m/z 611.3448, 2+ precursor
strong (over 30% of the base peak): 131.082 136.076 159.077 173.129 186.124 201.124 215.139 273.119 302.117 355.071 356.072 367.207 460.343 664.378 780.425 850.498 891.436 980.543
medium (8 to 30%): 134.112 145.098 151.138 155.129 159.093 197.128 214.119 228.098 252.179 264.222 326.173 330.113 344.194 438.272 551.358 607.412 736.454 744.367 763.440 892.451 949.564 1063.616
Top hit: SANVNEFPVLK(+4)
Chance of being right: 99%
PTMs: a SILAC label on K11
Elemental formula: C55H84[2H]4N14O17
Calculated monoisotopic mass: 1220.6703 Da
Precursor mass error: +3.9 ppm
Cleavages seen: 8 of 10
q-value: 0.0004
Measured neutral mass: 1220.675 Da
Order not shown by the fragments: S1-A2, P8-V9
Marked peaks:
m/z 131.082: a_2
m/z 134.112: y_1-NH3
m/z 151.138: y_1
m/z 159.077: b_2
m/z 264.222: y_2
m/z 273.119: b_3
m/z 460.343: y_4
m/z 607.412: y_5
m/z 736.454: y_6
m/z 850.498: y_7
m/z 949.564: y_8
m/z 1063.616: y_9

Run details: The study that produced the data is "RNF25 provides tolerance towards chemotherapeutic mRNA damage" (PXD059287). The analysed material came from Homo sapiens. Protease for the digest: trypsin. Instrument used: Q Exactive Plus. Fragmentation used: HCD.